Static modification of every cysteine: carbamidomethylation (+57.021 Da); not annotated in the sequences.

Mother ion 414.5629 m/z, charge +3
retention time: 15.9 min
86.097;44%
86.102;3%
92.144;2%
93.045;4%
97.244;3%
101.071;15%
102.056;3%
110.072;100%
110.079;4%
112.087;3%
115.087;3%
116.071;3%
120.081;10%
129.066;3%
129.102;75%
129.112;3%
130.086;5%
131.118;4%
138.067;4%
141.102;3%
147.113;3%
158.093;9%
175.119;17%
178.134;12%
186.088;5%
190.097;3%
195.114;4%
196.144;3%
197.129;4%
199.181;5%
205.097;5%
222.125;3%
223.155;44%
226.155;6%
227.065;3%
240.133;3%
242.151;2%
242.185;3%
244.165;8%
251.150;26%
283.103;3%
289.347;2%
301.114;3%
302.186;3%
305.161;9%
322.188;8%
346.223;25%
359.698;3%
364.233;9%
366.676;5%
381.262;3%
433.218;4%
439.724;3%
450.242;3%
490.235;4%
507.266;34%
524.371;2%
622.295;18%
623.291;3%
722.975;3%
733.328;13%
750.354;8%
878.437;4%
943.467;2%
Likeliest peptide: HILKQDGQFR
Match probability: 0.99
Modified residues: none; Elemental formula: C55H88N18O15; Theoretical neutral mass: 1240.6677 Da; Bonds covered: 8 of 9; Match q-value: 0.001; Observed mass: 1240.667 Da; Peptide ends: one end was not made by the enzyme; Order taken from the database: H1-I2
Marked peaks:
86.097;44% [Imm-L/I]
86.102;3% [none]
92.144;2% [none]
93.045;4% [none]
97.244;3% [none]
101.071;15% [Imm-Q]
102.056;3% [none]
110.072;100% [Imm-H]
110.079;4% [none]
112.087;3% [Imm-R-NH3]
115.087;3% [none]
116.071;3% [none]
120.081;10% [Imm-F]
129.066;3% [none]
129.102;75% [none]
129.112;3% [Imm-R]
130.086;5% [none]
131.118;4% [none]
138.067;4% [none]
141.102;3% [none]
147.113;3% [none]
158.093;9% [y1-NH3]
175.119;17% [y1]
178.134;12% [none]
186.088;5% [int. GQ]
190.097;3% [none]
195.114;4% [none]
196.144;3% [none]
197.129;4% [none]
199.181;5% [none]
205.097;5% [none]
222.125;3% [none]
223.155;44% [a2]
226.155;6% [none]
227.065;3% [none]
240.133;3% [none]
242.151;2% [none]
242.185;3% [int. LK]
244.165;8% [none]
251.150;26% [b2]
283.103;3% [none]
289.347;2% [none]
301.114;3% [int. QDG]
302.186;3% [b5-NH3²⁺]
305.161;9% [y2-NH3]
322.188;8% [y2]
346.223;25% [b3-H2O]
359.698;3% [b6-NH3²⁺]
364.233;9% [b3]
366.676;5% [y6-H2O²⁺]
381.262;3% [none]
433.218;4% [y3-NH3]
439.724;3% [y7²⁺]
450.242;3% [y3]
490.235;4% [y4-NH3]
507.266;34% [y4]
524.371;2% [none]
622.295;18% [y5]
623.291;3% [none]
722.975;3% [none]
733.328;13% [y6-NH3]
750.354;8% [y6]
878.437;4% [y7]
943.467;2% [none]

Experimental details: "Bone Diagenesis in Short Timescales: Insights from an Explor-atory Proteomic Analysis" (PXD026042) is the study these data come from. Source organism: Rattus rattus. Bone decalcified in 10% formic acid; the insoluble pellet was extracted with guanidine hydrochloride, buffer-exchanged, reduced, alkylated, trypsin-digested and C18-desalted; nanoLC-MS/MS on a Q Exactive Plus with a top-10 DDA method. Sample conditions: material: limb bone; extract: acid-insoluble guanidine hydrochloride extract. Cleaved with trypsin.